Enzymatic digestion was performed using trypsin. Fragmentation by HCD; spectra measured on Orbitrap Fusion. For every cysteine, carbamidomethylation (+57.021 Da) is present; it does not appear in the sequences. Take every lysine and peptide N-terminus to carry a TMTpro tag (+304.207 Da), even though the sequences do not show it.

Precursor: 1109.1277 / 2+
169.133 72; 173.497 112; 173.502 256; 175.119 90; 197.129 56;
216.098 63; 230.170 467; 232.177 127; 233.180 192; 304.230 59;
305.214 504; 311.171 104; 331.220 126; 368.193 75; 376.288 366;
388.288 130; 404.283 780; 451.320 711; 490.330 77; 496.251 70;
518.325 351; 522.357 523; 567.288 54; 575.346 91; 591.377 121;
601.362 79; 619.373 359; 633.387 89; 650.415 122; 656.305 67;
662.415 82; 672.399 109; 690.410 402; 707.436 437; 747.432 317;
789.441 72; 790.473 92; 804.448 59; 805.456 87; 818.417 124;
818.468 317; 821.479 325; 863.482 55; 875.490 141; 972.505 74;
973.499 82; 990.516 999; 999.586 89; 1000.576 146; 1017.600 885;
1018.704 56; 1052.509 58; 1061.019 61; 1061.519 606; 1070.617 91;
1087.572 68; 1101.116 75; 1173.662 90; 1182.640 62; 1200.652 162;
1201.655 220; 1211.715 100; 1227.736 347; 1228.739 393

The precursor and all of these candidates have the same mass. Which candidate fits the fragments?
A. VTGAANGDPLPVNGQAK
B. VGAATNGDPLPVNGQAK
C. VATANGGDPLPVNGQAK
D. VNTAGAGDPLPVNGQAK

The answer is D. The b and y ions that match come to 14 for A, 13 for B, 13 for C and 17 for D.

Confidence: 99%
Annotation: 990.516 [b(8)+]; 1017.600 [y(7)+]; 404.283 [b(1)+]; 451.320 [y(1)+]; 522.357 [y(2)+]; 305.214 [cleaved tag]; 707.436 [y(4)+]; 690.410 [b(4)+]; 1228.739 [y(9)+ isotope]; 376.288 [a(1)+]; 619.373 [b(3)+]; 518.325 [b(2)+]; 1227.736 [y(9)+]; 821.479 [y(5)+]; 747.432 [b(5)+]; 818.468 [b(6)+]; 1201.655 [b(10)+ isotope]; 1200.652 [b(10)+]; 1000.576 [y(7)-NH3+]; 875.490 [b(7)+]; 650.415 [y(3)+]; 591.377 [a(3)+]; 672.399 [b(4)-H2O+]; 311.171 [PVN internal]; 790.473 [a(6)+]; 633.387 [y(3)-NH3+]; 973.499 [b(8)-NH3+]; 662.415 [a(4)+]; 601.362 [b(3)-H2O+]; 490.330 [a(2)+]; 368.193 [PVNG internal]; 972.505 [b(8)-H2O+]; 169.133 [PV-CO internal]; 496.251 [PVNGQ internal]; 1087.572 [b(9)+]; 216.098 [NT internal]; 1182.640 [b(10)-H2O+]; 804.448 [y(5)-NH3+]; 197.129 [PV internal]; 567.288 [PVNGQA internal]